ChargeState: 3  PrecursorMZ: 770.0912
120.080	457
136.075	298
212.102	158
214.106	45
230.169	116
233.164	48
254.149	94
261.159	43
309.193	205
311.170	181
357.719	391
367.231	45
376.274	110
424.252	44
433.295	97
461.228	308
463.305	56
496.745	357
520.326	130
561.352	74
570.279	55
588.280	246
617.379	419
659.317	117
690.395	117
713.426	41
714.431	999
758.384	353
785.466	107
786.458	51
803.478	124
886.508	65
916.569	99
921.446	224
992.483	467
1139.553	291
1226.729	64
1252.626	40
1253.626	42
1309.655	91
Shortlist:
- [TMT6plex]-ENN[Deamidated]AVYAFLGLTAPPGSK[TMT6plex] (confidence 60%)
- [TMT6plex]-EN[Deamidated]NAVYAFLGLTAPPGSK[TMT6plex] (confidence 40%)
Explained peaks, taking the likeliest candidate:
376.27,y1
463.31,y2
520.33,y3
617.38,y4
309.19,y4^2
714.43,y5
357.72,y5^2
785.47,y6
886.51,y7
588.28,b3
659.32,b4
758.38,b5
921.45,b6
992.48,b7
1139.55,b8
1252.63,b9
1309.66,b10
233.16,internal-FL-28
261.16,internal-FL
120.08,imm F
136.08,imm Y
230.17,cleaved tag
1253.63,b9 13C

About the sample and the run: The sample was obtained from Gallus gallus. Sample conditions: strain: specific-pathogen-free chicken; material: bursa of Fabricius; fraction: 8. The proteins underwent trypsin digestion. Fragmentation: HCD; instrument: Q Exactive Plus.